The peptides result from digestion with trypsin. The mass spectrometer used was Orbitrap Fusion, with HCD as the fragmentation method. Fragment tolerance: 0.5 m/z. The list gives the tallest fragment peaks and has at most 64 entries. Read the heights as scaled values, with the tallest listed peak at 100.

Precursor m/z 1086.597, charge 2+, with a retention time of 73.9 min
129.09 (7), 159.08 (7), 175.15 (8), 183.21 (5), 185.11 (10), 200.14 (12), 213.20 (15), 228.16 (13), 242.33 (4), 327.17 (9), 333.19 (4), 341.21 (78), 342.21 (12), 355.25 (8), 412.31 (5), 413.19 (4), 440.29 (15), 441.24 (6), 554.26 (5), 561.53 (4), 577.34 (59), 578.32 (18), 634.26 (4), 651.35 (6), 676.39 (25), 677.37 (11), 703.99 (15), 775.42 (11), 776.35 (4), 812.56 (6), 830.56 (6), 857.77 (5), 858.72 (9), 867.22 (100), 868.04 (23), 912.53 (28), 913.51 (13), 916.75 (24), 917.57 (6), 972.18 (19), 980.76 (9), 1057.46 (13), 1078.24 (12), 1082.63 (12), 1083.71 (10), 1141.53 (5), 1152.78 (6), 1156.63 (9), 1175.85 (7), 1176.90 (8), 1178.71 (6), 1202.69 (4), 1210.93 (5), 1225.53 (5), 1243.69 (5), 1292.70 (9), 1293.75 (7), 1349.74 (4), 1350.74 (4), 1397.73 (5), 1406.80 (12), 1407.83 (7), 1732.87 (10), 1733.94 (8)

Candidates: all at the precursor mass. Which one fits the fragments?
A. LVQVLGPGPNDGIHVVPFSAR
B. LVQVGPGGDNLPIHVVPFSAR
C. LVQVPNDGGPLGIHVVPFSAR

Choose C, LVQVPNDGGPLGIHVVPFSAR. Ion types: b and y; matched: 15 for A, 17 for B and 20 for C.

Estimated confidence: 99%
Fragment matches: [(175.15, "y1"), (185.11, "a2"), (213.20, "b2"), (228.16, "y2-H2O"), (333.19, "y3"), (341.21, "b3"), (412.31, "a4"), (440.29, "b4"), (577.34, "y5"), (578.32, "y5 13C"), (634.26, "b6-NH3"), (651.35, "b6"), (676.39, "y6"), (677.37, "y6 13C"), (703.99, "y14++"), (775.42, "y7"), (776.35, "y7 13C"), (867.22, "y17++"), (912.53, "y8"), (913.51, "y8 13C"), (916.75, "y18++"), (980.76, "y19++"), (1082.63, "y10"), (1083.71, "y10 13C"), (1178.71, "y11-NH3"), (1243.69, "b13-NH3"), (1292.70, "y12"), (1293.75, "y12 13C"), (1349.74, "y13"), (1350.74, "y13 13C"), (1397.73, "b14"), (1406.80, "y14"), (1407.83, "y14 13C"), (1732.87, "y17"), (1733.94, "y17 13C")]